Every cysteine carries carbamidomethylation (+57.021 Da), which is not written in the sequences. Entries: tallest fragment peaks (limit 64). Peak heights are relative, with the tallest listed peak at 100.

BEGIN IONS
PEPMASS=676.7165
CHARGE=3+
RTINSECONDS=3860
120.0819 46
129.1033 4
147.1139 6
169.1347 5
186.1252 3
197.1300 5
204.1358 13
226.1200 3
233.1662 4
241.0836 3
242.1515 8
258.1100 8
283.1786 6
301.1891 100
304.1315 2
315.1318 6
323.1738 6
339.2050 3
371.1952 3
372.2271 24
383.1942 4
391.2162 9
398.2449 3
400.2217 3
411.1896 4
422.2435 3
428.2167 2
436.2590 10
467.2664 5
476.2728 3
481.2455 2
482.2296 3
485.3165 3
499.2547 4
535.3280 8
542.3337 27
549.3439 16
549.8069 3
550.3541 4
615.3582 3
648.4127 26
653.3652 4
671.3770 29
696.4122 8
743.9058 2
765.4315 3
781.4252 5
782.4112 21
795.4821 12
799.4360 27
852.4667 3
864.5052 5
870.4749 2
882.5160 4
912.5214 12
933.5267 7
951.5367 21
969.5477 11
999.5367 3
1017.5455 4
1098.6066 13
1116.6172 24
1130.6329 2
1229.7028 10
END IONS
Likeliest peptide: VPPQLIFSSFIQEGLAPGK (probable, 95%)
Calculated mass: 2027.1092 Da
Source protein: Tigger transposable element-derived protein 3 (TIGD3, Q6B0B8)
Position in protein: 351-369
Assignments: y3 301.1891 | immonium F 120.0819 | y7 671.3770 | y6 542.3337 | y8 799.4360 | b6 648.4127 | b10 1116.6172 | y4 372.2271 | b9-H2O 951.5367 | y8-NH3 782.4112 | internal PPQLI 549.3439 | b10-H2O 1098.6066 | y2 204.1358 | y9 912.5214 | b7 795.4821 | b9 969.5477 | b11 1229.7028 | internal PPQL 436.2590 | y8-H2O 2+ 391.2162 | b5 535.3280 | internal QL 242.1515 | internal PPQLIF 696.4122 | internal QE 258.1100 | internal PPQ 323.1738 | y1 147.1139 | y3-H2O 283.1786 | internal QEG 315.1318 | y8-H2O 781.4252 | b8-H2O 864.5052 | b2 197.1300 | a2 169.1347 | y7-H2O 653.3652 | y1-H2O 129.1033 | b8 882.5160 | internal PQL 339.2050 | internal PQ 226.1200 | y8 2+ 400.2217 | b4 422.2435 | internal IQE 371.1952 | y2-H2O 186.1252 | y5 485.3165 | internal IQEG 428.2167

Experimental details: Sample origin: Homo sapiens. The protein sample was treated with trypsin for digestion. The fragments were produced by HCD.